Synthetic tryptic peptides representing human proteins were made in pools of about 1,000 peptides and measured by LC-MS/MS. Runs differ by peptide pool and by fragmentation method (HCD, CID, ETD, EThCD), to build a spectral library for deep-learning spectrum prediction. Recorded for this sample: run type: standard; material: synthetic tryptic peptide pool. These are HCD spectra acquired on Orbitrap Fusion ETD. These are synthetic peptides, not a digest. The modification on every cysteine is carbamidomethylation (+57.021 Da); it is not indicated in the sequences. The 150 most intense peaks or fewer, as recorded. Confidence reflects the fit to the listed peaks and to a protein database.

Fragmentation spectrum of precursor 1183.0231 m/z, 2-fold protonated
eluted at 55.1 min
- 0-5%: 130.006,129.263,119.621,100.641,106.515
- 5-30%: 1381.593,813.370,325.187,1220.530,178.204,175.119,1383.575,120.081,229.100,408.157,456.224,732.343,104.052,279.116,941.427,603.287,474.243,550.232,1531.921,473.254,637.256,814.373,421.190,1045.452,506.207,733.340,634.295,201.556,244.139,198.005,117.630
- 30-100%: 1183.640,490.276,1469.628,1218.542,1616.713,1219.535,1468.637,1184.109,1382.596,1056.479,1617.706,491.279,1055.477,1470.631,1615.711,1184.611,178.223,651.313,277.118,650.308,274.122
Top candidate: AAMFESLFSYYNQYCPAFR, probability 99%
Mods: only the fixed ones | Chemical formula: C110H149N25O30S2 | Mass error: -1.1 ppm | Cleavages seen: 14 of 18 | Termini: one end was not made by the enzyme | Order not fixed by the main ion series: A1-M3, P16-F18
Assigned peaks:
| m/z | ion |
|---|---|
| 490.276 | y4 |
| 1469.628 | y11 M+1 |
| 1218.542 | y9 |
| 1616.713 | y12 M+1 |
| 1219.535 | y9 M+1 |
| 1468.637 | y11 |
| 1382.596 | y10 M+1 |
| 1056.479 | y8 M+1 |
| 1617.706 | y12 M+2 |
| 491.279 | y4 M+1 |
| 1055.477 | y8 |
| 1470.631 | y11 M+2 |
| 1615.711 | y12 |
| 277.118 | internal-FE |
| 650.308 | y5 |
| 274.122 | b3 |
| 1381.593 | y10 |
| 813.370 | y6 |
| 1220.530 | y9 M+2 |
| 175.119 | y1 |
| 120.081 | Imm-F |
| 408.157 | internal-MFE |
| 732.343 | b7-H2O |
| 104.052 | Imm-M |
| 279.116 | internal-MF |
| 941.427 | y7 |
| 550.232 | b5 |
| 473.254 | y4-NH3 |
| 637.256 | b6 |
| 814.373 | y6 M+1 |
| 421.190 | b4 |
| 733.340 | b7-H2O M+1 |